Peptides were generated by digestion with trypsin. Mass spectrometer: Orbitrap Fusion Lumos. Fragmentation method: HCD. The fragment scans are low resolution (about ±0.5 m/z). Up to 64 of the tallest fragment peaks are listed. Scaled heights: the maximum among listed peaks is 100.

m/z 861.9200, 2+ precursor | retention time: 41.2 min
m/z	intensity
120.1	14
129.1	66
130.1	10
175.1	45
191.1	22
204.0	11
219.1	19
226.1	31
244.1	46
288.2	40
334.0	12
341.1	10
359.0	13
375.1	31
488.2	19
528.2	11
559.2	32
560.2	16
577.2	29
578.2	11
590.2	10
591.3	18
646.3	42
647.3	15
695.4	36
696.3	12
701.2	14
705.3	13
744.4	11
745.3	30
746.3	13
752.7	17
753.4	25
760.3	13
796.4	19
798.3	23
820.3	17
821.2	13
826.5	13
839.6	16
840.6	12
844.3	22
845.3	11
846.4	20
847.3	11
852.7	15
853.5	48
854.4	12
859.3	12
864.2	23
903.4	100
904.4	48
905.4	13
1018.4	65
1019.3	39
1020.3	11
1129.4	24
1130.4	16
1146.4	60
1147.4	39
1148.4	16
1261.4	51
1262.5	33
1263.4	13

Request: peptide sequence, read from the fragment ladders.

Precursor m/z = 861.9200, charge = 2+, neutral mass = 1721.825 Da.

For the y series, read from the C-terminus and start from water plus a proton (19.018):
y1 175.1: +156.1 = R
y2 288.2: +113.1 = L/I
y4 488.2: +200.0 = a gap consistent with A + E, or L/I + S, or T + V
y5 559.2: +71.0 = A
y6 646.3: +87.1 = S
y7 745.3: +99.0 = V
y8 846.4: +101.1 = T
y9 903.4: +57.0 = G
y10 1018.4: +115.0 = D
y11 1146.4: +128.0 = K/Q
y12 1261.4: +115.0 = D
MH+ minus the last y ion: 461.4 = a gap, left open

Take a proton (1.007) as the start and read the b series from the N-terminus:
b2 219.1: +218.1 = a gap consistent with A + F, or A + M(+15.99), or M + S
b3 334.0: +114.9 = D
b5 577.2: +243.2 = a gap consistent with D + K/Q, or E + N, or G + W, or R + S
b6 705.3: +128.1 = K/Q
b7 820.3: +115.0 = D

b 334.0 plus y 1261.4 differs from the neutral mass plus two protons by 128.4 = K/Q

Partial sequence: <gap 218.1>D(K/Q)D(K/Q)DGTVSA<gap 200.0>LR. Leu and Ile weigh the same, so both are written L.

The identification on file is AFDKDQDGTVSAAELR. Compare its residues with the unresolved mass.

218.1 Da is AF, whose residues add up to 218.106.
200.0 Da is AE, whose residues add up to 200.080.
Whole peptide: calculated 1721.822 Da, measured 1721.825.

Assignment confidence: 99%
Fragment annotation: 120.1 [imm(F)], 175.1 [y1], 191.1 [a2], 219.1 [b2], 288.2 [y2], 334.0 [b3], 488.2 [y4], 559.2 [y5], 577.2 [b5], 578.2 [b5 isotope], 646.3 [y6], 647.3 [y6 isotope], 695.4 [y13^2+], 705.3 [b6], 745.3 [y7], 746.3 [y7 isotope], 820.3 [b7], 826.5 [y15^2+], 846.4 [y8], 847.3 [y8 isotope], 859.3 [b8-H2O], 903.4 [y9], 904.4 [y9 isotope], 1018.4 [y10], 1019.3 [y10 isotope], 1146.4 [y11], 1147.4 [y11 isotope], 1261.4 [y12], 1262.5 [y12 isotope]